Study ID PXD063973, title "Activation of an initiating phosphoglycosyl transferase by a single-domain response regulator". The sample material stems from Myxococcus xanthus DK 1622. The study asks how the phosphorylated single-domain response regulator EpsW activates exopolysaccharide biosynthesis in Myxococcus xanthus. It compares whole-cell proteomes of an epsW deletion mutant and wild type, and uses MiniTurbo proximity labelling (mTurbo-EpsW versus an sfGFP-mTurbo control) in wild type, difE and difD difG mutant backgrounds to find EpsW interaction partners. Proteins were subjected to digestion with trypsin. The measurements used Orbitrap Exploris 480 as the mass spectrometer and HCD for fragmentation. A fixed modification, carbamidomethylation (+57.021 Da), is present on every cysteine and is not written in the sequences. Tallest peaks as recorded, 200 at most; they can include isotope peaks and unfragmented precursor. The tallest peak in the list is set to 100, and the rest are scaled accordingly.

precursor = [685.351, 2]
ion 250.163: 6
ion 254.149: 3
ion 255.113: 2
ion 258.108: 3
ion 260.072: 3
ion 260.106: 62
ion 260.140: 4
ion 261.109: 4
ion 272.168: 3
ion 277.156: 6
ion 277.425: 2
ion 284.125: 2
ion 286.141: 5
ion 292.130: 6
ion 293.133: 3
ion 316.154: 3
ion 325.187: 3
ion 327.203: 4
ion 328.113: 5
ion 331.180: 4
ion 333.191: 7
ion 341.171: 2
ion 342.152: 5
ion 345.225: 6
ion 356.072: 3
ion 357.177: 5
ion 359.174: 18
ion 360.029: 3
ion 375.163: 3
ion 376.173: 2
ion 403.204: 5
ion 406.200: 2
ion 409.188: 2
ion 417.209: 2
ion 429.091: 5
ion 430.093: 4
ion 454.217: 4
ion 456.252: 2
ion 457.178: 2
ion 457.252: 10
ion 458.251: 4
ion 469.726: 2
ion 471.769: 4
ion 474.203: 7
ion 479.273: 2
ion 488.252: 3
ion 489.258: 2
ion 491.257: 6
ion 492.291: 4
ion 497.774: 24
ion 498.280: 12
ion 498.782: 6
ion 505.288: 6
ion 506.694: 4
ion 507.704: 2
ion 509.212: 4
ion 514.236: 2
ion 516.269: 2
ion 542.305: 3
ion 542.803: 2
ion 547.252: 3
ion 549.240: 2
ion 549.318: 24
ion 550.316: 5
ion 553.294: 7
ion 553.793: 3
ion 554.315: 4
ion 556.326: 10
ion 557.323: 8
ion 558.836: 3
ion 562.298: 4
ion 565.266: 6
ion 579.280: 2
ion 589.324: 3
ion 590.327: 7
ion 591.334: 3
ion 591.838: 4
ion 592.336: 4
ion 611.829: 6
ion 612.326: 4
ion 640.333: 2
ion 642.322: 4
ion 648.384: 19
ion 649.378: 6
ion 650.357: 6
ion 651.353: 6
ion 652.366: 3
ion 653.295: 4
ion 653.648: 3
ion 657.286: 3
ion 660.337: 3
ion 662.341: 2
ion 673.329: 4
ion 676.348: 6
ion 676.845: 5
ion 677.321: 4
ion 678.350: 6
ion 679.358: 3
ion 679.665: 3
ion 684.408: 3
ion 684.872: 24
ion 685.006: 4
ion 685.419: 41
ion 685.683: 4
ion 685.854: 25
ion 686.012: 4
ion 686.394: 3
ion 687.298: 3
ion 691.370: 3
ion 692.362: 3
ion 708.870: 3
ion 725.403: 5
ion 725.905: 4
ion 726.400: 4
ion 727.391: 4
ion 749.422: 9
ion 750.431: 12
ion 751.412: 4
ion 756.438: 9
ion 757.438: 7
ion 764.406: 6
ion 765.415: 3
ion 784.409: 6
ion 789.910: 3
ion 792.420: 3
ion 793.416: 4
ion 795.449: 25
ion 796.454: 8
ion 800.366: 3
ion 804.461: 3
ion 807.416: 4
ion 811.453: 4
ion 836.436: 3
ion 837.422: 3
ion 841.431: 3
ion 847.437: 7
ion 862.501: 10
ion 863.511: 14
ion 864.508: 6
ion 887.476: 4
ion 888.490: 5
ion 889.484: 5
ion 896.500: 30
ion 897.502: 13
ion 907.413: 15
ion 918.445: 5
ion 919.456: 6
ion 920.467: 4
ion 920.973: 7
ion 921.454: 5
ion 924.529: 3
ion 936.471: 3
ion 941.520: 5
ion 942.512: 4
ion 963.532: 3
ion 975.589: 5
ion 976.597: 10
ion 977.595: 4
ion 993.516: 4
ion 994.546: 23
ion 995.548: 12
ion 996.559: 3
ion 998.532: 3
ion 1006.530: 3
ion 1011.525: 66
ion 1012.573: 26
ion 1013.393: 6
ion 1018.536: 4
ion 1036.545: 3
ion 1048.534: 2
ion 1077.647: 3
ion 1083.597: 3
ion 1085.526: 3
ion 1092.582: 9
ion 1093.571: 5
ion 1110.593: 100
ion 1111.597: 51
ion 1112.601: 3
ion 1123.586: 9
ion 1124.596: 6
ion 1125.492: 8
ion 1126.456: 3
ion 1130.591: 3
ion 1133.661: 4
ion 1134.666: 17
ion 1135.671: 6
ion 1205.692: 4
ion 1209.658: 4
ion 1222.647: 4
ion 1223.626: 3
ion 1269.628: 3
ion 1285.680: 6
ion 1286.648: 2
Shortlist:
1. CVVDTFVGFGLR - 0.99
PTMs: only the fixed ones; Calculated mass: 1368.6860 Da; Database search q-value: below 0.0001
Marked peaks: 260.106 b2; 261.109 b2 M+1; 331.180 a3; 345.225 y3; 359.174 b3; 474.203 b4; 492.291 y4; 549.318 y5; 550.316 y5 M+1; 648.384 y6; 676.348 precursor-H2O++; 676.845 precursor-H2O++ M+1; 795.449 y7; 796.454 y7 M+1; 896.500 y8; 897.502 y8 M+1; 993.516 y9-H2O; 1011.525 y9; 1092.582 y10-H2O; 1093.571 y10-NH3; 1110.593 y10; 1111.597 y10 M+1; 1112.601 y10 M+2; 1209.658 y11
Another precursor seems to contribute: ADVAAHITGTVWK (2+), giving 286.141 b3; 333.191 y2; 357.177 b4; 590.327 y5; 804.461 y7; 941.520 y8; 1036.545 b11; 1083.597 y10